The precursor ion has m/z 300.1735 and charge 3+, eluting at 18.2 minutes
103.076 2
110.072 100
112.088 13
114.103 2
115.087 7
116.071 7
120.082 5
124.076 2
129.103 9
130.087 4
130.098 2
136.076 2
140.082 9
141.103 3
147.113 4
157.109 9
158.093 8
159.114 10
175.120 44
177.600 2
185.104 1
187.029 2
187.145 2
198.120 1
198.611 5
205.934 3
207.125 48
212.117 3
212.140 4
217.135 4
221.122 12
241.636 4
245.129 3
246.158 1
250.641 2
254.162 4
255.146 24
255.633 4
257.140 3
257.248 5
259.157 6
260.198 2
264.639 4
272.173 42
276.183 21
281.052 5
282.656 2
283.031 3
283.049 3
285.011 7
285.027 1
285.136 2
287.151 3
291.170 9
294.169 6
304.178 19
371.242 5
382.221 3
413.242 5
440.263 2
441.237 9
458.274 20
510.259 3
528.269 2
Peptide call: RFHSVPR
Posterior probability: 99%
Other candidates: none in contention
Modified residues: none
Calculated monoisotopic mass: 897.4933 Da
Matched intensity: 66%
Bonds covered: 5 of 6
Protein: Extracellular matrix protein 1 (ECM1, F6QYS3)
Position in protein: 339-345
Protein's organism: Equus caballus
What each peak is:
ion	m/z
immonium H	110.072
immonium R-17	112.088
immonium F	120.082
y1-18	157.109
y1-17	158.093
y1	175.120
b3-18^2	212.117
b3^2	221.122
y2-18	254.162
y2-17	255.146
b4-18^2	255.633
internal FH-28	257.140
b4^2	264.639
y2	272.173
a2	276.183
internal FH	285.136
b2-17	287.151
p-18^3	294.169
b2	304.178
y3	371.242
a3	413.242
y4-18	440.263
b3	441.237
y4	458.274
b4-18	510.259
b4	528.269

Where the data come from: Derived from Equus caballus. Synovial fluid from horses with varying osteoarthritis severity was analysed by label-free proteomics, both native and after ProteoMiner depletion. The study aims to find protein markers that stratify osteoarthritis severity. Experimental condition: material: synovial fluid; extract: native (no depletion). Proteins were proteolysed with trypsin. Mass spectrometer: Q Exactive.